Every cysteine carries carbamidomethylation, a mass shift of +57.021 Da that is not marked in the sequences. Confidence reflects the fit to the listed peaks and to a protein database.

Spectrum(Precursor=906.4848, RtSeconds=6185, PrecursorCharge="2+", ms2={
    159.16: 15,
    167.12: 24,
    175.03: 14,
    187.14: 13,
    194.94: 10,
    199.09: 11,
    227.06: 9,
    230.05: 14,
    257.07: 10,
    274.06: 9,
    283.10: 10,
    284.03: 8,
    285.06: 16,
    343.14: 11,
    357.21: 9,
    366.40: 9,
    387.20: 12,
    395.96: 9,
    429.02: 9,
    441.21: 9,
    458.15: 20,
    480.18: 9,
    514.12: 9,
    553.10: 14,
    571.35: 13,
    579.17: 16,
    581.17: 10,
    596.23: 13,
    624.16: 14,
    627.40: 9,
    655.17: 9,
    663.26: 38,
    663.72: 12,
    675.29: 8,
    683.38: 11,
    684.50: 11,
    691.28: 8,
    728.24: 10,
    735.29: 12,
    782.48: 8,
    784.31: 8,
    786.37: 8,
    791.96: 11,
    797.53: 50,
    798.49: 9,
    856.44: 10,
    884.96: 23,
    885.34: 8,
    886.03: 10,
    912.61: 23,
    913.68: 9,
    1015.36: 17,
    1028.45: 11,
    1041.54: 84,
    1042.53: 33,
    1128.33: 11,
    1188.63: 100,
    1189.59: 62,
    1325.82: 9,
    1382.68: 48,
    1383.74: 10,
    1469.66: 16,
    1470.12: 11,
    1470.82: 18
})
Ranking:
  [+43.0058]-GELSGHFEDLLLAIVR (0.80)
Measured neutral mass: 1810.955 Da
Explained peaks:
175.03 → y1+ +R
274.06 → y2+ +V
387.20 → y3+ +I
458.15 → y4+ +A
571.35 → y5+ +L
797.53 → y7+ +LL
912.61 → y8+ +D
1041.54 → y9+ +E
1188.63 → y10+ +F
1325.82 → y11+ +H
663.26 → y11++
1382.68 → y12+ +G
1469.66 → y13+ +S
735.29 → y13++
791.96 → y14++ +L
856.44 → y15++ +E
230.05 → b2+ +[+43.0058]-GE
343.14 → b3+ +L
624.16 → b6+ +SGH
1015.36 → b9+ +FED
1128.33 → b10+ +L
257.07 → y2-NH3+
441.21 → y4-NH3+
596.23 → a6+
798.49 → y7+ 13C
913.68 → y8+ 13C
1042.53 → y9+ 13C
1189.59 → y10+ 13C
1383.74 → y12+ 13C

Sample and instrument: Digest: trypsin. Ion dissociation was performed by HCD. Fragment masses are of low resolution, good to about 0.5 m/z.